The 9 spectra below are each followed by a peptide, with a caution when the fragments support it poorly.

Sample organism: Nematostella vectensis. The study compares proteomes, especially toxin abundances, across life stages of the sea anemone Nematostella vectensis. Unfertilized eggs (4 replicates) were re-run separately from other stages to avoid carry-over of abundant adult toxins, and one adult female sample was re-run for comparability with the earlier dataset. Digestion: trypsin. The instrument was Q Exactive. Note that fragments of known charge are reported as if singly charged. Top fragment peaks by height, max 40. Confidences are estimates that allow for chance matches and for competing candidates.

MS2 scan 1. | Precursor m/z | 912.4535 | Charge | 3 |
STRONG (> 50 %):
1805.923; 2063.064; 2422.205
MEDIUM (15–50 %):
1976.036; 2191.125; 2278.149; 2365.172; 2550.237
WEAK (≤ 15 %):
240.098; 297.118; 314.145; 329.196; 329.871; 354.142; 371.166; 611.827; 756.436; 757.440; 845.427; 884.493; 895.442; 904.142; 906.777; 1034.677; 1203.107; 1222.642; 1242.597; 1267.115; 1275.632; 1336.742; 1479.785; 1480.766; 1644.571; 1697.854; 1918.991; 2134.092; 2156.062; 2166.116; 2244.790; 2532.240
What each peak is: 756.44 [y7], 884.49 [y9], 1222.64 [y13], 611.83 [y13++], 1805.92 [y19], 1918.99 [y20], 1976.04 [y21], 2063.06 [y22], 2134.09 [y23], 2191.13 [y24], 2278.15 [y25], 2365.17 [y26], 2422.21 [y27], 2550.24 [y28], 1275.63 [y28++], 314.15 [b3], 371.17 [b4], 1203.11 [y27-NH3++], 2532.24 [y28-H2O], 1267.12 [y28-NH3++], 297.12 [b3-NH3], 354.14 [b4-NH3], 906.78 [precursor-NH3+++]
ID: GQQGSSGASGLP[Oxidation]GRP[Oxidation]GSP[Oxidation]GPAGAP[Oxidation]GLKGP[Oxidation]R (very low, 35%)
Precursor neutral mass: 2734.339 Da

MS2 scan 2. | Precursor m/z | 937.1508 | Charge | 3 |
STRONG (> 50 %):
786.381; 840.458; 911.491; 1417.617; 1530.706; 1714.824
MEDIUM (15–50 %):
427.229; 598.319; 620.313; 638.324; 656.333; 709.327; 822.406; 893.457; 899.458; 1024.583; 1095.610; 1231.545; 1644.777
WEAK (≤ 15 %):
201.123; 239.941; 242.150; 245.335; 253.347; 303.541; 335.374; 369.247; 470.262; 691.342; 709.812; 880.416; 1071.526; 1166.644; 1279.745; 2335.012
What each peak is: 427.23 [y4], 656.33 [y6], 840.46 [y8], 911.49 [y9], 1024.58 [y10], 1095.61 [y11], 1166.64 [y12], 1279.75 [y13], 470.26 [b4], 598.32 [b5], 786.38 [b7], 899.46 [b8], 1071.53 [b10], 1231.55 [b11], 1417.62 [b12], 1530.71 [b13], 1714.82 [b15], 638.32 [b6-NH3], 201.12 [a2], 242.15 [IQ internal], 369.25 [LLAA internal]
ID: LDIQQGMLGDC[Carbamidomethyl]WLLAAIAALTQHSAL (very high, 99%)
Bonds covered: 15 of 25; Precursor neutral mass: 2808.431 Da

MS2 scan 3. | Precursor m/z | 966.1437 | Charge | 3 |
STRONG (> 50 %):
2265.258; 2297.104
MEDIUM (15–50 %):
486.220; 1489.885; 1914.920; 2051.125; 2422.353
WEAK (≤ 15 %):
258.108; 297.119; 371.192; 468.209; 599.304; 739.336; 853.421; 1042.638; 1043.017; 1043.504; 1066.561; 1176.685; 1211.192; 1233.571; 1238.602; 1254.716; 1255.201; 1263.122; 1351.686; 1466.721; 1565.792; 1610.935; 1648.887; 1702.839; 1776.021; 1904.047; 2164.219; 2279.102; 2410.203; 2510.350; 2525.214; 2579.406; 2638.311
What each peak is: 739.34 [y7], 1066.56 [y10], 1238.60 [y12], 1351.69 [y13], 1466.72 [y14], 1565.79 [y15], 1702.84 [y16], 1914.92 [y18], 1043.02 [y20++], 2297.10 [y22], 2410.20 [y23], 2525.21 [y24], 1263.12 [y24++], 2638.31 [y25], 258.11 [b3], 371.19 [b4], 486.22 [b5], 599.30 [b6], 2279.10 [y22-H2O], 468.21 [b5-H2O]
ID: GAEIDIPDGLPDHVDLGDTILSTMGSTR with an M+1 precursor (high, 90%)
Bonds covered: 13 of 27; Precursor neutral mass: 2895.409 Da (M+1 peak)

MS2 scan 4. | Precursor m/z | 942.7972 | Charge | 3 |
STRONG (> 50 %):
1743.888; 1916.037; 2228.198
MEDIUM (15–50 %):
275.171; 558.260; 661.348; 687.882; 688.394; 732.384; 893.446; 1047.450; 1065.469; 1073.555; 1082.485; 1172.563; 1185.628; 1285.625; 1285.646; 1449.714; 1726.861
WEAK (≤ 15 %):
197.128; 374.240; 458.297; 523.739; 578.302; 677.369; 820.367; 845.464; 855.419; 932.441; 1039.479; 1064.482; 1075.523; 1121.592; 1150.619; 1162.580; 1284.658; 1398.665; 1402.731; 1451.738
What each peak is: 275.17 [y3], 374.24 [y4], 661.35 [y7], 732.38 [y8], 845.46 [y9], 1073.56 [y11], 1402.73 [y14], 1743.89 [y17], 1082.49 [b11], 820.37 [b16++], 1726.86 [y17-NH3], 1064.48 [b11-H2O], 1065.47 [b11-NH3]
ID: QETGNGHLSASPPFTDLNNLASAEVGAK with an M+1 precursor (high, 90%)
Bonds covered: 9 of 27; Precursor neutral mass: 2825.370 Da (M+1 peak)

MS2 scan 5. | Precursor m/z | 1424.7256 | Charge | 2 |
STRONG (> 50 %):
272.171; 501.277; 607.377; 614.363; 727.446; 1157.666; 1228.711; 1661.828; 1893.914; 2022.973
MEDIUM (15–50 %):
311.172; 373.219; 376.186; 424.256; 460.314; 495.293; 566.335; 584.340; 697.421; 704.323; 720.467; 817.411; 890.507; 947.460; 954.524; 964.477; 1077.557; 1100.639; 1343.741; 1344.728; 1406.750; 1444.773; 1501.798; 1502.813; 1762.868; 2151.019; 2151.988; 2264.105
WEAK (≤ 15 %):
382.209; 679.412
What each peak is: 272.17 [y2], 373.22 [y3], 501.28 [y4], 614.36 [y5], 727.45 [y6], 890.51 [y7], 1100.64 [y9], 1157.67 [y10], 1228.71 [y11], 1343.74 [y12], 1444.77 [y13], 1501.80 [y14], 1661.83 [y15], 1762.87 [y16], 1893.91 [y17], 947.46 [y17++], 2022.97 [y18], 2151.02 [y19], 2264.11 [y20], 584.34 [b7], 697.42 [b8], 954.52 [b10], 311.17 [b4-H2O], 382.21 [b5-H2O], 495.29 [b6-H2O], 566.34 [b7-H2O], 679.41 [b8-H2O], 1502.81 [y14 isotope]
ID: ASIGALALQEMTC[Carbamidomethyl]GTDAGPLYIIQTPR with an M+1 precursor (very high, 98%)
Bonds covered: 18 of 26; Precursor neutral mass: 2847.437 Da (M+1 peak)

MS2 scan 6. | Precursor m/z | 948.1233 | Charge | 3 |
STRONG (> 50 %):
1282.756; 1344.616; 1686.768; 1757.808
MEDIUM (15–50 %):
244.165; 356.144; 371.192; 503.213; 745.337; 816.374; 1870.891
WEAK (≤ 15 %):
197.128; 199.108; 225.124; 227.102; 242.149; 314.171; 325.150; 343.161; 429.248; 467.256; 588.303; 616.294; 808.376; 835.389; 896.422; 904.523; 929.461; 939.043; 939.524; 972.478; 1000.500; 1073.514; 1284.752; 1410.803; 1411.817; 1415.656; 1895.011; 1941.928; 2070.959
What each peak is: no ion series assigned
ID: unidentified
Precursor neutral mass: 2841.348 Da

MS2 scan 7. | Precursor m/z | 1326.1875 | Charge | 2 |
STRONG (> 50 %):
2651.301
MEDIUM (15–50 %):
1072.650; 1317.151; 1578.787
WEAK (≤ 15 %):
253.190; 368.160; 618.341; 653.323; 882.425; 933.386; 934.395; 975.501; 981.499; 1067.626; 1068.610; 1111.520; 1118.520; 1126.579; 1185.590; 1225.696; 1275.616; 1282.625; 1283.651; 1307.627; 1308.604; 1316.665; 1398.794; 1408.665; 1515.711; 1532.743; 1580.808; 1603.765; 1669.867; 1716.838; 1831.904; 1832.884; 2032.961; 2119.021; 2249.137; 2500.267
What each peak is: 1225.70 [y10], 1669.87 [y14], 653.32 [b6], 882.43 [b9], 981.50 [b10], 1316.67 [precursor-H2O++], 1317.15 [precursor-NH3++]
ID: SVTLHDTGAVELSDLTSQFFLNKK with an M+1 precursor (low, 60%)
Precursor neutral mass: 2650.360 Da (M+1 peak)

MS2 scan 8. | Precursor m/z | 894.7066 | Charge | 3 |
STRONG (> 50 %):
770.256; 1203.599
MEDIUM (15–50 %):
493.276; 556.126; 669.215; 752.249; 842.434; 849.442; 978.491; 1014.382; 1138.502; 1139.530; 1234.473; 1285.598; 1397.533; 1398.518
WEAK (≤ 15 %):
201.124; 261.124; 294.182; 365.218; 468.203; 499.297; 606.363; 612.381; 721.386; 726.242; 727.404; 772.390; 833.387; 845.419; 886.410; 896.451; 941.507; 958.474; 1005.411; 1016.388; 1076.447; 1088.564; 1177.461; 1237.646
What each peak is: 294.18 [y2], 365.22 [y3], 493.28 [y5], 606.36 [y6], 721.39 [y7], 849.44 [y8], 978.49 [y9], 1138.50 [y10], 1285.60 [y11], 556.13 [b4], 669.22 [b5], 770.26 [b6], 1014.38 [b8], 1177.46 [b9], 1234.47 [b10], 1397.53 [b11], 752.25 [b6-H2O]
ID: C[Pyro-carbamidomethyl]DC[Carbamidomethyl]HLTPFYGYFC[Carbamidomethyl]EQDLGAAFK (moderate, 70%)
Precursor neutral mass: 2681.098 Da

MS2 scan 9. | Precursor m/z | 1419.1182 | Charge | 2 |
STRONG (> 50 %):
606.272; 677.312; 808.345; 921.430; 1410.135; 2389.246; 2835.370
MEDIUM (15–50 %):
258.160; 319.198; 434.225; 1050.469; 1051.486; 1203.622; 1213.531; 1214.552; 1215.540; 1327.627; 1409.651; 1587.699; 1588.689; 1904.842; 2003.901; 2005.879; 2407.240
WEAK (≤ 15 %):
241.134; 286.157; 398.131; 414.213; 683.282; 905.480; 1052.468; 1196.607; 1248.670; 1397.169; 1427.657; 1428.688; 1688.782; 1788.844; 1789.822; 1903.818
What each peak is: 319.20 [y3], 434.23 [y4], 606.27 [y6], 677.31 [y7], 808.35 [y8], 921.43 [y9], 1050.47 [y10], 1213.53 [y11], 1427.66 [y13], 1587.70 [y14], 2003.90 [y18], 286.16 [b2], 414.21 [b3], 1409.65 [y13-H2O], 683.28 [b6-H2O], 258.16 [a2]
ID: WVQDN[Deamidated]GMTDTVC[Carbamidomethyl]TLYELMAGDDTAK with an M+2 precursor (low, 45%); else WVQDNGMTDTVC[Carbamidomethyl]TLYELMAGDDTAK with an M+3 precursor (low, 40%)
Precursor neutral mass: 2836.222 Da (M+2 peak)